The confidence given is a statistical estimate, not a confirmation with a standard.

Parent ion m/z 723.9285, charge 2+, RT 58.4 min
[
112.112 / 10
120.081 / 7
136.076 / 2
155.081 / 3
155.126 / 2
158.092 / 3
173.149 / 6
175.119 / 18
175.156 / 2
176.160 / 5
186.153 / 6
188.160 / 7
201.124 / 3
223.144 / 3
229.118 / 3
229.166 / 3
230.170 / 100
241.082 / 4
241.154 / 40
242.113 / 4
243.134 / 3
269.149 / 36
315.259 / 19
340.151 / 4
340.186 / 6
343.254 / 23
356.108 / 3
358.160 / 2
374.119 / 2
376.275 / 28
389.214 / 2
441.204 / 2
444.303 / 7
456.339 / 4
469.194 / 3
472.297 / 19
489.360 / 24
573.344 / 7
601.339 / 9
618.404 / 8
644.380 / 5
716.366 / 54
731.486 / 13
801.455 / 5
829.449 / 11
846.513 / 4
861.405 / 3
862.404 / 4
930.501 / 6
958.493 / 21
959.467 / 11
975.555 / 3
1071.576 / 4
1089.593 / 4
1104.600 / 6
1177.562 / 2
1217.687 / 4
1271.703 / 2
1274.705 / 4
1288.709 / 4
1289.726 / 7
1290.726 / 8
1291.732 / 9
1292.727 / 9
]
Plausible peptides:
* [TMT6plex]-LEEDLELK[TMT6plex]: 0.99
PTMs: a TMT 6/10/11-plex tag on the N-terminus and a TMT 6/10/11-plex tag on K8
Chemical formula: C59[13C]8H113N11[15N]2O21
Calculated mass: 1445.8383 Da
Explained intensity: 61%
Source protein: ATP synthase 24 kDa subunit, mitochondrial (KIW84_071369, A0A9D4VI41)
Neutral mass: 1445.842 Da
Fragment matches: 201.124 (DL-CO internal) | 229.118 (DL internal) | 230.170 (intact tag) | 243.134 (LE internal) | 315.259 (a1+) | 340.151 (EDL-H2O internal) | 343.254 (b1+) | 356.108 (EED-H2O internal) | 358.160 (EDL internal) | 374.119 (EED internal) | 376.275 (y1+) | 444.303 (a2+) | 472.297 (b2+) | 489.360 (y2+) | 573.344 (a3+) | 601.339 (b3+) | 618.404 (y3+) | 716.366 (b4+) | 731.486 (y4+) | 801.455 (a5+) | 829.449 (b5+) | 846.513 (y5+) | 930.501 (a6+) | 958.493 (b6+) | 975.555 (y6+) | 1071.576 (b7+) | 1104.600 (y7+)

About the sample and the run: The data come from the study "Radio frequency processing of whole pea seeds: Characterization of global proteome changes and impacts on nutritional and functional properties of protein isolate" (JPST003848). Sample origin: Lathyrus oleraceus subsp. oleraceus. The sample: material: seed protein isolate. Peptides were produced with trypsin as the protease. The spectra come from Q Exactive, and fragmentation was by HCD.